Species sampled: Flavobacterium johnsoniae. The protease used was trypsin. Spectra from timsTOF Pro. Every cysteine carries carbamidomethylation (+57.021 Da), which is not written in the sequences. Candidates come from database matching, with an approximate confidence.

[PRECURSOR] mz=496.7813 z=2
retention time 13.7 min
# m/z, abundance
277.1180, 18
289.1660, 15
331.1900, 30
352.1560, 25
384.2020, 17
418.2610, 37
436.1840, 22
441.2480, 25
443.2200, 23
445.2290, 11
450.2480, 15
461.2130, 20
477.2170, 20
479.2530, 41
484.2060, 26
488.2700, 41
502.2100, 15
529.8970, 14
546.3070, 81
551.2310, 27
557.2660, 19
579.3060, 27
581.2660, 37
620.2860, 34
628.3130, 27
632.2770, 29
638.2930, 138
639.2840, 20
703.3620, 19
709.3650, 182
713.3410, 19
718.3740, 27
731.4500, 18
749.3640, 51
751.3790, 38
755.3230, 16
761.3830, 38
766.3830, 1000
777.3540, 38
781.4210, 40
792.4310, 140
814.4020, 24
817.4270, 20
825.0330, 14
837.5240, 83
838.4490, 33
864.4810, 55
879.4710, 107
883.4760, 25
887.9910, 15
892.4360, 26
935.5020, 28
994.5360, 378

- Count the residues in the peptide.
  Its length is 8 residues.

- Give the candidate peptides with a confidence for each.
  LIGYENRK, probability 95%

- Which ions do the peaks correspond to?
  766.3830 = y6, 709.3650 = y5, 879.4710 = y7, 546.3070 = y4, 749.3640 = y6-NH3, 488.2700 = precursor-NH3++